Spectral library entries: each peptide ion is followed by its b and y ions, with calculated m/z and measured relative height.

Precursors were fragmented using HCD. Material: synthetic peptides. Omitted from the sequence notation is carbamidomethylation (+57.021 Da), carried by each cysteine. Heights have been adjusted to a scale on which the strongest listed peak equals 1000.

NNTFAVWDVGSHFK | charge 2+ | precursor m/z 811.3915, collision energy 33
147.113=45 y_1
229.093=1000 b_2
294.181=144 y_2
330.141=401 b_3
431.240=252 y_3
477.209=71 b_4
488.238=20 y_8++
518.272=134 y_4
537.772=19 y_9++
548.246=146 b_5
573.291=13 y_10++
575.294=398 y_5
647.315=49 b_6
674.362=488 y_6
697.349=13 y_12++
754.370=22 y_13++
789.389=384 y_7
833.394=13 b_7
975.468=829 y_8
1074.537=454 y_9
1145.574=511 y_10
1292.642=282 y_11
1393.690=109 y_12

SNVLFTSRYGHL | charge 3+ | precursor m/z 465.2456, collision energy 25
132.102=196 y_1
202.082=533 b_2
269.161=94 y_2
301.151=122 b_3
414.235=29 b_4
417.217=198 y_7++
490.751=1000 y_8++
547.293=607 y_9++
596.827=385 y_10++
645.347=45 y_5
732.379=102 y_6
833.426=200 y_7
980.495=153 y_8

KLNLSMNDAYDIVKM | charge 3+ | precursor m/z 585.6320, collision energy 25
150.058=356 y_1
242.186=48 b_2
245.657=14 y_4++
278.153=634 y_2
278.676=19 b_5++
303.170=30 y_5++
344.197=6 b_6++
356.229=80 b_3
377.222=355 y_3
384.702=368 y_6++
401.218=75 b_7++
420.220=41 y_7++
458.731=529 b_8++
469.313=319 b_4
477.734=23 y_8++
490.306=274 y_4
494.250=238 b_9++
534.755=65 y_9++
556.345=246 b_5
575.782=42 b_10++
600.275=25 y_10++
605.333=1000 y_5
633.295=245 b_11++
643.791=15 y_11++
687.386=294 b_6
689.837=123 b_12++
739.371=43 b_13++
768.396=996 y_6
801.429=90 b_7
803.419=14 b_14++
839.433=217 y_7
916.456=454 b_8
954.460=138 y_8
987.493=437 b_9
1068.503=71 y_9
1150.556=22 b_10
1199.543=7 y_10
1265.583=100 b_11
1378.667=24 b_12
1477.736=16 b_13

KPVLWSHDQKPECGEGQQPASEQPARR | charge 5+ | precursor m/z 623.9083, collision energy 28
175.119=28 y_1
226.155=25 b_2
250.159=9 y_4++
314.188=51 y_5++
325.223=14 b_3
337.849=109 y_9+++
422.225=34 y_7++
423.222=11 y_11+++
424.742=22 b_7++
438.307=17 b_4
457.744=62 y_8++
482.256=39 b_8++
499.310=17 y_4
506.270=1000 y_9++
535.933=35 b_13+++
546.285=40 b_9++
554.940=21 b_14+++
557.594=13 y_15+++
570.299=221 y_10++
597.954=67 b_15+++
610.333=36 b_10++
632.959=74 y_17+++
634.329=58 y_11++
659.648=118 b_17+++
662.839=199 y_12++
675.657=20 y_18+++
702.334=89 b_18+++
711.419=26 b_6
718.343=40 y_19+++
727.361=20 y_13++
755.871=83 y_14++
756.686=87 y_20+++
802.372=41 y_21+++
803.396=22 b_13++
831.383=43 y_22+++
835.887=42 y_15++
893.409=48 y_23+++
896.428=29 b_15++
924.939=43 b_16++
931.104=26 y_24+++
948.935=60 y_17++
963.505=12 b_8
988.968=75 b_17++
1052.997=20 b_18++
1091.563=19 b_9

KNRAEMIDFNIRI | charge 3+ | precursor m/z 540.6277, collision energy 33
132.102=39 y_1
258.169=6 y_4++
288.203=100 y_2
300.167=120 b_5++
331.703=37 y_5++
365.687=330 b_6++
389.216=17 y_6++
399.246=23 b_3
401.287=144 y_3
422.229=160 b_7++
470.283=20 b_4
479.742=276 b_8++
515.330=403 y_4
553.277=27 b_9++
599.326=204 b_5
610.298=28 b_10++
662.398=608 y_5
689.369=35 y_11++
730.366=340 b_6
744.891=18 b_12++
746.390=330 y_12++
777.425=1000 y_6
843.451=48 b_7
890.509=163 y_7
958.477=85 b_8
1021.550=40 y_8

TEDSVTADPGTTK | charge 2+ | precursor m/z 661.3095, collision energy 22
231.098=372 b_2
248.160=45 y_2
346.124=174 b_3
433.157=142 b_4
503.282=410 y_5
532.225=195 b_5
618.309=171 y_6
633.273=101 b_6
689.346=241 y_7
704.310=45 b_7
790.394=1000 y_8
819.337=125 b_8
889.463=113 y_9
976.495=121 y_10
1091.521=396 y_11
1175.506=49 b_12

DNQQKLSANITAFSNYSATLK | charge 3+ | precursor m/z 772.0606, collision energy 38
147.113=981 y_1
230.077=468 b_2
260.197=665 y_2
358.136=586 b_3
361.245=666 y_3
432.282=362 y_4
486.194=523 b_4
519.314=701 y_5
556.788=184 b_10++
682.377=426 y_6
727.373=503 b_6
796.420=496 y_7
883.452=1000 y_8
885.442=327 b_8
999.485=668 b_9
1030.520=740 y_9
1101.557=604 y_10
1202.605=400 y_11

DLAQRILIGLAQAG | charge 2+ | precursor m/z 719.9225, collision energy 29
147.076=75 y_2
229.118=89 b_2
275.135=260 y_3
300.155=36 b_3
346.172=187 y_4
405.745=42 b_7++
428.214=17 b_4
459.256=24 y_5
462.287=61 b_8++
490.798=465 b_9++
516.278=150 y_6
547.340=279 b_10++
582.859=207 b_11++
584.315=90 b_5
629.362=107 y_7
646.888=43 b_12++
682.406=306 b_13++
697.399=146 b_6
742.446=20 y_8
810.483=477 b_7
923.567=1000 b_8
980.589=566 b_9
1011.631=31 y_10
1093.673=638 b_10
1139.690=19 y_11
1164.710=595 b_11
1210.727=20 y_12
1292.769=76 b_12